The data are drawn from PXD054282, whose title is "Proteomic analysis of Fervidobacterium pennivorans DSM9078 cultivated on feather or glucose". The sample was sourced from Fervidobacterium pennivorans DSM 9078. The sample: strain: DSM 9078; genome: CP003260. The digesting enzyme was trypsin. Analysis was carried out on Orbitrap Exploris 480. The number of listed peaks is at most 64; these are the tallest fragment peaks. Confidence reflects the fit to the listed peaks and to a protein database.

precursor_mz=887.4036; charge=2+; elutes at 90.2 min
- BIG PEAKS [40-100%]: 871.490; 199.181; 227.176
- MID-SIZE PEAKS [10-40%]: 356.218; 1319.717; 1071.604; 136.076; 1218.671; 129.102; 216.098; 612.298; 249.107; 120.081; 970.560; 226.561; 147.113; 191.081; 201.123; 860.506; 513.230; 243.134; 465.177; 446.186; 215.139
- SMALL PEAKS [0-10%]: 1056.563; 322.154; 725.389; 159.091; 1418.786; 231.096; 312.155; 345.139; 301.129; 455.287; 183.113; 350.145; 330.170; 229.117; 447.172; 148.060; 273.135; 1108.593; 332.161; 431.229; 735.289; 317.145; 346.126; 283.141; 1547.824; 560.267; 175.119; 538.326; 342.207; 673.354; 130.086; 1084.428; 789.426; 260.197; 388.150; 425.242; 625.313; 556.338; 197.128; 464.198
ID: YWDYDQNVLITNTE
Chance of being right: 99%
Formula: C80H112N18O28 | Precursor error: +1.9 ppm | Cleavages seen: 7 of 13 | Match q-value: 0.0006 | Source protein: Zn-dependent protease-like protein (Ferpe_1909, H9UEL5) | Location: 149-162 | Neutral mass: 1772.793 Da
Ions assigned:
136.076: immonium Y
148.060: y1
159.091: immonium W
231.096: y2-H2O
249.107: y2
322.154: a2
345.139: y3-H2O
346.126: y3-NH3
350.145: b2
446.186: y4-H2O
447.172: b3-H2O
464.198: y4
465.177: b3
560.267: y5-NH3
673.354: y6-NH3
789.426: y7
1084.428: b8